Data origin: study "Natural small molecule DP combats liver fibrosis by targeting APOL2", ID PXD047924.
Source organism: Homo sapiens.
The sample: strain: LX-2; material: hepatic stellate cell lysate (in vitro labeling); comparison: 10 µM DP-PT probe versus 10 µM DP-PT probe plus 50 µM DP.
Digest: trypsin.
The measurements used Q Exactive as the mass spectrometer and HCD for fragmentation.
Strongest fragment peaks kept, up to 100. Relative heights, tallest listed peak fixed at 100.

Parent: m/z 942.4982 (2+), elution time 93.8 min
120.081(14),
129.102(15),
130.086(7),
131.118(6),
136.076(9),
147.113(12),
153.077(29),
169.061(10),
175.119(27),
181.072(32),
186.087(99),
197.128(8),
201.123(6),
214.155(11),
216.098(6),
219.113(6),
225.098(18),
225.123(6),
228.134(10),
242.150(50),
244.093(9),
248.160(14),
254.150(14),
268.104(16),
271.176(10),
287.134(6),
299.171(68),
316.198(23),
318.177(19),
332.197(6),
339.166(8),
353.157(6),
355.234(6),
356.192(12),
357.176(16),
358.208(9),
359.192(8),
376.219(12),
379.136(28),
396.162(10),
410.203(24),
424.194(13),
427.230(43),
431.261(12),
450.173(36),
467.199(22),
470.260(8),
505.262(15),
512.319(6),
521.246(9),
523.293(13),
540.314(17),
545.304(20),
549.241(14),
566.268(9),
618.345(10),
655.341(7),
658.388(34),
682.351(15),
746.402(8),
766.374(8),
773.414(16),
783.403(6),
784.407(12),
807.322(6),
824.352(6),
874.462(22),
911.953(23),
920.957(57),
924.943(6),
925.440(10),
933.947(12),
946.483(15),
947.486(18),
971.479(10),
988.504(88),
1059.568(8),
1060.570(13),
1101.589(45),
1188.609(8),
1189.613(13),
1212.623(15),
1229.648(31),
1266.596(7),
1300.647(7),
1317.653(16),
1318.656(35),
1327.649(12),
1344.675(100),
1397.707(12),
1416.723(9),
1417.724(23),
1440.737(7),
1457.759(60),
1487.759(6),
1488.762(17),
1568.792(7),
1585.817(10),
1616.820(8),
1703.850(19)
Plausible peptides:
1. ANLQIDQINTDLNLE[+14.0157]R	fairly high, 90%
Chemical formula: C79H134N24O29; Share of listed intensity explained: 54%; Bond coverage: 14 of 15; Organism: Homo sapiens; Order not fixed by the main ion series: A1-N2
Peak annotations:
169.061: b2-NH3
175.119: y1
186.087: b2
214.155: internal-LQ-CO
216.098: internal-NT
228.134: internal-NL
242.150: internal-LQ
244.093: internal-DQ
271.176: a3
299.171: b3
318.177: y2
355.234: internal-LQI
356.192: internal-NLQ
357.176: internal-QID
410.203: b4-NH3
427.230: b4
431.261: y3
470.260: internal-LQID
512.319: a5
523.293: b5-NH3
540.314: b5
545.304: y4
655.341: b6
658.388: y5
766.374: b7-NH3
773.414: y6
783.403: b7
784.407: y13-H2O++
874.462: y7
971.479: y8-NH3
988.504: y8
1101.589: y9
1212.623: y10-NH3
1229.648: y10
1327.649: y11-NH3
1344.675: y11
1440.737: y12-NH3
1457.759: y12
1568.792: y13-NH3
1585.817: y13